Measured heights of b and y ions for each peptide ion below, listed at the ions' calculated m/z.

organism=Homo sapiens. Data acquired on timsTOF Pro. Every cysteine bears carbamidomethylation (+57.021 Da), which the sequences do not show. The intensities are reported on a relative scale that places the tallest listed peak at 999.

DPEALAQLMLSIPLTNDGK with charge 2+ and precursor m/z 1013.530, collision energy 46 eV
342.130	626	b3
413.167	879	b4
433.204	697	y4
526.251	373	b5
534.252	591	y5
597.288	872	b6
647.336	633	y6
725.346	999	b7
744.389	520	y7
838.430	359	b8
857.473	359	y8
944.505	514	y9
969.471	289	b9
1057.589	450	y10
1082.555	267	b10
1169.587	366	b11
1188.629	302	y11
1282.671	324	b12
1301.713	338	y12

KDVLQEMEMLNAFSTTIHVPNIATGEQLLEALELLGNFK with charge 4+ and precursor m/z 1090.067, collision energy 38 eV
465.246	579	y4
578.330	426	y5
691.414	740	y6
744.427	999	y13²⁺
820.456	487	y7
869.413	345	b15²⁺
933.540	481	y8
1004.578	265	y9
1133.620	555	y10
1246.704	247	y11
1292.151	456	b23²⁺
1342.675	389	b24²⁺
1371.186	579	b25²⁺
1404.761	672	y26²⁺
1435.707	487	b26²⁺

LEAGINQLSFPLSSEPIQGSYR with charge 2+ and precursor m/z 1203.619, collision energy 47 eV
482.236	290	y4
598.320	391	b6
726.378	357	b7
820.431	999	y7
839.462	435	b8
926.494	240	b9
949.474	301	y8
1036.506	714	y9
1073.563	463	b10
1123.538	257	y10
1283.699	597	b12
1333.675	285	y12
1370.731	240	b13
1567.775	580	y14
1586.806	184	b15

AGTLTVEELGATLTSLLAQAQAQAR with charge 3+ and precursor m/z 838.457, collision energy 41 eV
230.114	41	b3
246.156	106	y2
343.198	53	b4
374.215	63	y3
386.707	59	y7²⁺
422.225	63	y8²⁺
444.245	120	b5
445.252	87	y4
478.767	63	y9²⁺
535.309	80	y10²⁺
543.314	234	b6
573.310	473	y5
578.825	54	y11²⁺
629.349	86	y12²⁺
644.347	550	y6
672.356	116	b7
736.415	40	y14²⁺
771.934	49	y15²⁺
772.406	747	y7
801.399	164	b8
843.443	999	y8
856.986	62	y17²⁺
914.483	199	b9
956.527	524	y9
971.504	86	b10
986.029	27	y19²⁺
1035.563	55	y20²⁺
1042.542	177	b11
1069.611	138	y10
1143.589	112	b12
1156.643	140	y11
1221.664	38	y24²⁺
1256.673	41	b13
1257.691	75	y12
1357.721	31	b14
1370.775	25	y13
1471.823	36	y14
1599.881	14	y16

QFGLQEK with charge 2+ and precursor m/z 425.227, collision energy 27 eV
404.214	503	y3
446.240	422	b4
517.298	463	y4
574.298	563	b5
574.320	999	y5
703.341	677	b6
721.388	456	y6

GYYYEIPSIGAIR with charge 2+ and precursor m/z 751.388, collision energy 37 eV
384.155	416	b3
529.346	699	y5
616.378	958	y6
676.261	758	b5
713.430	991	y7
789.345	333	b6
826.515	999	y8
955.557	483	y9
1118.620	524	y10

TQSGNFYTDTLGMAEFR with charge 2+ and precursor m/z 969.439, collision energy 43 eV
317.146	999	b3
451.230	410	y3
488.210	488	b5
522.267	124	y4
635.278	659	b6
710.329	304	y6
798.342	387	b7
823.413	400	y7
924.461	189	y8
1039.488	345	y9
1140.535	226	y10
1303.599	249	y11

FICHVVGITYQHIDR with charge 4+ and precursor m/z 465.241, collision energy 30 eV
290.146	829	y2
403.230	999	y3
421.190	666	b3
540.289	748	y4
558.249	700	b4
657.318	421	b5
668.347	598	y5
756.386	517	b6
831.411	380	y6
932.458	992	y7
1045.542	279	y8
1102.564	666	y9
1201.632	387	y10

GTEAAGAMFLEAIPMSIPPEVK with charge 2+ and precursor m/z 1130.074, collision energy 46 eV
359.156	165	b4
430.193	231	b5
472.277	197	y4
558.252	141	b7
569.329	999	y5
682.413	98	y6
689.292	82	b8
769.445	40	y7
836.361	277	b9
900.486	134	y8
949.445	103	b10
997.539	412	y9
1078.487	101	b11
1110.623	141	y10
1149.525	172	b12
1181.660	14	y11
1262.609	163	b13
1310.702	81	y12
1423.786	188	y13
1490.702	87	b15
1570.855	42	y14
1690.818	34	b17
1701.895	92	y15

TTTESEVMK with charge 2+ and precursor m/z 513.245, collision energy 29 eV
278.153	999	y2
377.222	376	y3
506.264	525	y4
593.296	331	y5
722.339	532	y6
823.387	876	y7
879.376	298	b8
924.434	389	y8

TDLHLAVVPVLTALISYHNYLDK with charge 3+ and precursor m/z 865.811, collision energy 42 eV
262.140	428	y2
330.166	402	b3
375.224	360	y3
467.225	347	b4
473.771	478	b9²⁺
523.306	618	b10²⁺
538.287	504	y4
576.788	474	y9²⁺
580.309	529	b5
630.372	339	b12²⁺
633.330	470	y10²⁺
651.346	999	b6
652.330	432	y5
665.890	245	b13²⁺
668.848	478	y11²⁺
719.372	415	y12²⁺
750.414	483	b7
775.914	457	y13²⁺
789.389	262	y6
822.490	411	b16²⁺
849.483	686	b8
873.975	525	y15²⁺
923.509	313	y16²⁺
946.536	313	b9
952.452	292	y7
973.043	525	y17²⁺
1008.562	347	y18²⁺
1039.484	656	y8
1045.604	525	b10
1111.104	334	b20²⁺
1152.568	555	y9
1158.688	390	b11
1225.160	47	b22²⁺
1259.736	161	b12
1265.652	89	y10
1330.773	157	b13
1336.690	207	y11
1437.737	347	y12

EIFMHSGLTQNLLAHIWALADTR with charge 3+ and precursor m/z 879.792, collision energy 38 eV
276.167	622	y2
390.202	471	b3
391.194	553	y3
521.243	603	b4
541.791	609	y9²⁺
575.315	465	y5
629.798	691	b11²⁺
633.851	999	y11²⁺
646.352	565	y6
658.302	622	b5
686.340	603	b12²⁺
745.334	565	b6
778.401	654	b14²⁺
832.431	402	y7
846.930	905	b15²⁺
903.472	622	b16²⁺
918.510	521	y16²⁺
945.515	584	y8
947.021	773	y17²⁺
990.537	659	y18²⁺
1059.066	565	y19²⁺
1082.574	396	y9
1088.572	245	b19²⁺
1153.611	207	y10
1181.604	616	b21²⁺
1198.121	421	y21²⁺
1254.663	415	y22²⁺
1379.779	339	y12
1555.794	346	b14